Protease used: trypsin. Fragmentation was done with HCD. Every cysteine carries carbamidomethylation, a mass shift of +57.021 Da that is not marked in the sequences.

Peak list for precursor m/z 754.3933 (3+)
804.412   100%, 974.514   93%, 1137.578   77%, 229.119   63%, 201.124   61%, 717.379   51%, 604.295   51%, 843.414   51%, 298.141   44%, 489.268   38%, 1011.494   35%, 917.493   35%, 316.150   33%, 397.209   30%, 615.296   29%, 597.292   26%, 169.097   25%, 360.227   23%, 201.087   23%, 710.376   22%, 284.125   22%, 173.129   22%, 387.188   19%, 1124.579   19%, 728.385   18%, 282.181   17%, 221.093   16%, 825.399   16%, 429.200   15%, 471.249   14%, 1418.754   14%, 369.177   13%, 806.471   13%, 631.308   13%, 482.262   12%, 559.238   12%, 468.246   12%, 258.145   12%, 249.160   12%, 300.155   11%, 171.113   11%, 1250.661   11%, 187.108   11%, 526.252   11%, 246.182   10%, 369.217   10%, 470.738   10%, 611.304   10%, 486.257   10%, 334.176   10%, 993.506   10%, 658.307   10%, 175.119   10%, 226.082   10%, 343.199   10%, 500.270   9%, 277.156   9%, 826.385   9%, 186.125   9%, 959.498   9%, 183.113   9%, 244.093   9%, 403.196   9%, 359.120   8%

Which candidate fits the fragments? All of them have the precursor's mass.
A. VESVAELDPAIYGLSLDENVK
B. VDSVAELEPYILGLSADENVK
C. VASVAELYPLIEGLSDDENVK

The answer is A. Matches among the b and y ions: 19 for A, 6 for B and 6 for C.

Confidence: very strong
Identified fragments: 804.412 = y7, 974.514 = y9, 1137.578 = y10, 229.119 = b2, 201.124 = a2, 717.379 = y6, 604.295 = y5, 843.414 = b8, 298.141 = b3-H2O, 489.268 = y4, 1011.494 = b10, 917.493 = y8, 316.150 = b3, 397.209 = b4-H2O, 615.296 = b6, 597.292 = b6-H2O, 169.097 = internal PA, 360.227 = y3, 201.087 = internal AE, 710.376 = b7-H2O, 284.125 = internal DPA, 387.188 = internal ESVA, 1124.579 = b11, 728.385 = b7, 282.181 = internal PAI, 221.093 = internal YG, 825.399 = b8-H2O, 429.200 = internal AELD, 1418.754 = y13, 468.246 = b5-H2O, 258.145 = internal SVA, 249.160 = internal IY-CO, 300.155 = internal VAE, 171.113 = internal VA, 1250.661 = y11, 187.108 = internal SV, 246.182 = y2, 486.257 = b5, 334.176 = internal IYG, 226.082 = internal EN-H2O, 343.199 = y3-NH3, 277.156 = internal IY, 244.093 = internal EN, 359.120 = internal DEN